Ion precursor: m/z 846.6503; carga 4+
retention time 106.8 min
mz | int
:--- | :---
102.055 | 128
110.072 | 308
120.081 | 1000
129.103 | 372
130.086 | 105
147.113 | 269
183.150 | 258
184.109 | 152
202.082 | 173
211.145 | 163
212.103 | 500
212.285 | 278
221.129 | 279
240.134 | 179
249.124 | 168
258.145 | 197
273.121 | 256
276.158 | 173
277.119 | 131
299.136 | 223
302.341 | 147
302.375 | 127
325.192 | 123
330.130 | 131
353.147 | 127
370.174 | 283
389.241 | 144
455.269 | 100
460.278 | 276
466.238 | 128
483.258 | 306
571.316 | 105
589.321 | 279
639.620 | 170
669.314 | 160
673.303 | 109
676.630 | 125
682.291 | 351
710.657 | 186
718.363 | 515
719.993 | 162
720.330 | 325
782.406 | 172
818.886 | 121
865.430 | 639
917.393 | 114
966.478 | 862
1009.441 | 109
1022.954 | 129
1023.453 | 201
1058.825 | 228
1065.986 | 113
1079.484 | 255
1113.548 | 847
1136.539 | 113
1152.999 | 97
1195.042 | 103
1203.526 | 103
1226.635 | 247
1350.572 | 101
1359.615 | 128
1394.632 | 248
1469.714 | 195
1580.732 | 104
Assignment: IPNSAIADMEKEWYHENELFTFEEALEK
Certainty: secure
Modifications: none | Share of listed intensity explained: 74% | Bond coverage: 16 of 27 | Protein's organism: Saccharomyces cerevisiae | Measured neutral mass: 3382.572 Da
Fragment annotation:
y1: 147.113
y2: 276.158
y3: 389.241
y4: 460.278
y5: 589.321
y6: 718.363
y7: 865.430
y8: 966.478
y9: 1113.548
y10: 1226.635
y12: 1469.714
y22++: 1394.632
b2: 211.145
b3: 325.192
b5: 483.258
b8: 782.406
b18++: 1079.484
b18+++: 719.993
y1-H2O: 129.103
y1-NH3: 130.086
y2-H2O: 258.145
y5-H2O: 571.316
a2: 183.150
internal PN-CO: 184.109
internal NS: 202.082
internal PN: 212.103
internal FT-CO: 221.129
internal FT: 249.124
internal NSA: 273.121
internal FE: 277.119
internal PNS: 299.136
internal EEA: 330.130
internal PNSA: 370.174
imm(E): 102.055
imm(H): 110.072
imm(F): 120.081
b18+++ isotope: 720.330

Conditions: The sample was obtained from Saccharomyces cerevisiae. Conditions of this sample: material: isolated mitochondria; extract: digitonin-solubilised protein complexes, blue native gel slice; fraction: gel slice 113. Enzyme used for proteolysis: trypsin. For these measurements the instrument was Orbitrap Exploris 480.